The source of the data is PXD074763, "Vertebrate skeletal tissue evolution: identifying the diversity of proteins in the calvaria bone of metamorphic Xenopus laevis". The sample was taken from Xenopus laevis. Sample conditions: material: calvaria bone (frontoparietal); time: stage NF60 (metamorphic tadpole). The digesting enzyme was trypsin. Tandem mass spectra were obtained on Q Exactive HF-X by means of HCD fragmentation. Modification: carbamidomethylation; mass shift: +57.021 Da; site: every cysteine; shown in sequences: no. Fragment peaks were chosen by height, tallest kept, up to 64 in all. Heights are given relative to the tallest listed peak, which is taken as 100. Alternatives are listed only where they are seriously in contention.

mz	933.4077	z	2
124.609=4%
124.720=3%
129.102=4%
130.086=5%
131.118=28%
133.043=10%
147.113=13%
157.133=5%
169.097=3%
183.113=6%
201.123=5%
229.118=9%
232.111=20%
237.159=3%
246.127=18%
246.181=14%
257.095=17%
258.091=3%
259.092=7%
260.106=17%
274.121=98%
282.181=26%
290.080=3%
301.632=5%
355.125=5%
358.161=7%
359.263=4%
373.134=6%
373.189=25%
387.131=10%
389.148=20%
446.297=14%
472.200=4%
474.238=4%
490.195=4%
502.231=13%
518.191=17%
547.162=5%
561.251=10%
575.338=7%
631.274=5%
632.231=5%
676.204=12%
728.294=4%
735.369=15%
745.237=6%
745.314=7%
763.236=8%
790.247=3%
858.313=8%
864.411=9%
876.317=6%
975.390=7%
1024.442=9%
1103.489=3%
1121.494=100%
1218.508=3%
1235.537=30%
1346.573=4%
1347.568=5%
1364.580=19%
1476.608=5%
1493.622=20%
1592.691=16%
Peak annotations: 147.113 y1+ +K; 246.181 y2+ +V; 359.263 y3+ +I; 446.297 y4+ +S; 575.338 y5+ +E; 735.369 y6+ +C; 864.411 y7+ +E; 1024.442 y8+ +C; 1121.494 y9+ +P; 561.251 y9++; 1235.537 y10+ +N; 1364.580 y11+ +E; 1493.622 y12+ +E; 1592.691 y13+ +V; 274.121 b2+ +IC; 373.189 b3+ +V; 502.231 b4+ +E; 631.274 b5+ +E; 745.314 b6+ +N; 129.102 y1-H2O+; 130.086 y1-NH3+; 1103.489 y9-H2O+; 1218.508 y10-NH3+; 1346.573 y11-H2O+; 1476.608 y12-NH3+; 728.294 b6-NH3+; 246.127 a2+; 474.238 a4+; 183.113 int. SI-H2O; 201.123 int. SI; 229.118 int. VE; 232.111 int. CV-CO; 258.091 int. PC; 259.092 int. EE; 260.106 int. CV; 290.080 int. CE; 355.125 int. EEN-H2O; 358.161 int. VEE; 373.134 int. EEN; 387.131 int. PCE; 389.148 int. CVE; 472.200 int. VEEN; 490.195 int. CESI; 518.191 int. CVEE; 547.162 int. PCEC; 676.204 int. PCECE; 763.236 int. PCECES; 133.043 C(cam) immonium; 1347.568 y11-H2O+ isotope
Likeliest peptide: ICVEENPCECESIVK - 99%
Modifications: only the fixed ones; Chemical formula: C75H124N20O29S3; Monoisotopic mass: 1864.8005 Da; Mass error: +0.2 ppm; Bond coverage: 13 of 14; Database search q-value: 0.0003; Precursor neutral mass: 1864.801 Da; Order taken from the database: I1-C2